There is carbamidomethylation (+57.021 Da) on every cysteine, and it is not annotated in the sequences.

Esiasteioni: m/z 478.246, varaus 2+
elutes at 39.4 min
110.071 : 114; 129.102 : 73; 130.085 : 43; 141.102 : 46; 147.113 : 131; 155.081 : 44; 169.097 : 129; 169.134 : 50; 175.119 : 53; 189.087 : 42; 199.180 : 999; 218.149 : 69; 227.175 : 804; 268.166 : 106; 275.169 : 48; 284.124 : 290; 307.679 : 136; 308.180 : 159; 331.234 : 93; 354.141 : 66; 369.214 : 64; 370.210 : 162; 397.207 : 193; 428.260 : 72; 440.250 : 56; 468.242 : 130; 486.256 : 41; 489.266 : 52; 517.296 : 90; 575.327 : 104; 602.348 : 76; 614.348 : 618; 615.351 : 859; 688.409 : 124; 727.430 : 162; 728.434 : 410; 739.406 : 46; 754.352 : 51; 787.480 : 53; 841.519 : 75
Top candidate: SEHLVDGAK [0.90]
Mods: none | Calculated mass: 954.4771 Da | Share of listed intensity explained: 13% | Neutral mass: 954.477 Da
Interpreted peaks:
147.113,y1
218.149,y2
275.169,y3
489.266,y5
602.348,y6
739.406,y7
370.210,y7²⁺
354.141,b3
129.102,y1-H2O
130.085,y1-NH3
189.087,a2
110.071,imm(H)

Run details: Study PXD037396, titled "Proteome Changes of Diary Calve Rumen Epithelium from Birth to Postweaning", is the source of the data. The biological source of the sample is Bos taurus. Recorded for this sample: strain: Holstein; material: rumen epithelium. For digestion, trypsin was used. Spectra were recorded on Q Exactive HF using HCD fragmentation.